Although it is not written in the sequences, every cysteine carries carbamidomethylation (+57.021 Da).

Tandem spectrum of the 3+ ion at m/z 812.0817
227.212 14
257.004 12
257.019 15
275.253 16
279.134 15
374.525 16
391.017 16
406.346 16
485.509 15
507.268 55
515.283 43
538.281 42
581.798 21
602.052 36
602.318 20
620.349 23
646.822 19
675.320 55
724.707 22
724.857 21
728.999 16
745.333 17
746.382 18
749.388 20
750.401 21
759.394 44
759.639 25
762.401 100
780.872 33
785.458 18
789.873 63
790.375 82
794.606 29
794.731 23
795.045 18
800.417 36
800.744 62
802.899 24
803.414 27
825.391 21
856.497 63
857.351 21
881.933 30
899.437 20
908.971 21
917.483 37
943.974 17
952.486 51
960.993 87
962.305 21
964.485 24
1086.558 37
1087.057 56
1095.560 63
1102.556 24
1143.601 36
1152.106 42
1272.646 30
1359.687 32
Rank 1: AVMLGSLLAGTEESPGATEIFQGR
P(correct): 90%
Lower-ranked matches: none found
PTMs: none
Molecular formula: C105H172N28O36S
Calculated mass: 2433.2210 Da
Precursor mass error: +0.9 ppm
From protein: Inosine-5'-monophosphate dehydrogenase (guaB, P65169)
Protein positions: 359-382
Observed mass: 2433.223 Da
Annotation: y15++ isotope (790.375) | y15++ (789.873) | b9+ (856.497) | y4+ (507.268) | y10++ (538.281) | b12+ (1143.601) | y15-H2O++ (780.872) | b14+ (1359.687) | b13+ (1272.646) | y17++ (881.933) | y5+ (620.349) | y11++ (581.798) | y16++ (825.391) | y6+ (749.388) | b8+ (785.458)

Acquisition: This one is from Staphylococcus aureus. Sample details: strain: USA300 JE2; material: cells; medium: tryptic soy agar with 100 mM MgCl2; time: 24 h growth; extract: streptavidin enrichment of probe-labelled proteins. Digestion of the proteins employed trypsin. The peptide ions were fragmented by CID; the mass spectrometer was LTQ Orbitrap.